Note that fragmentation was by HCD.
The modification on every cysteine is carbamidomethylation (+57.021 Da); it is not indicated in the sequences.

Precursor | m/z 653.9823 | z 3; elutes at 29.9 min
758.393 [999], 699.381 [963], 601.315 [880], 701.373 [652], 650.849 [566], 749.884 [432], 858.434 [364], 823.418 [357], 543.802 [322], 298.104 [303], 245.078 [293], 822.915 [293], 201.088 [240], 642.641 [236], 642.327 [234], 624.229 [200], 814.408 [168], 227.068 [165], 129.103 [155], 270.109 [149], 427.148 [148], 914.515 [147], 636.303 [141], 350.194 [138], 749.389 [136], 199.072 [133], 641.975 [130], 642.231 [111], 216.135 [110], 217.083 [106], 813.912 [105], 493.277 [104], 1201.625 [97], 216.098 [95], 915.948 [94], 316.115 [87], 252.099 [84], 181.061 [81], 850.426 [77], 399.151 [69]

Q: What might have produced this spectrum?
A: EDAENTVDTASKPGLQER - high, 99%

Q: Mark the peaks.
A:
- int(AE), 201.088
- int(NT), 216.098
- int(SK), 216.135
- a2, 217.083
- b2-H2O, 227.068
- b2, 245.078
- b3-H2O, 298.104
- b3, 316.115
- y6^2, 350.194
- b4-H2O, 427.148
- y9^2, 493.277
- y10^2, 543.802
- y11^2, 601.315
- y12^2, 650.849
- y6, 699.381
- y13^2, 701.373
- y14-H2O^2, 749.389
- y14-NH3^2, 749.884
- y14^2, 758.393
- y15-H2O^2, 813.912
- y15-NH3^2, 814.408
- y15^2, 822.915
- y15^2 iso1, 823.418
- y16^2, 858.434
- y8, 914.515
- y17^2, 915.948
- y11, 1201.625

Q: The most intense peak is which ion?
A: m/z 758.393, ion y14^2, the last 14 residues (NTVDTASKPGLQER), charge 2+.

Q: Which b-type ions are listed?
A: b2 and b3.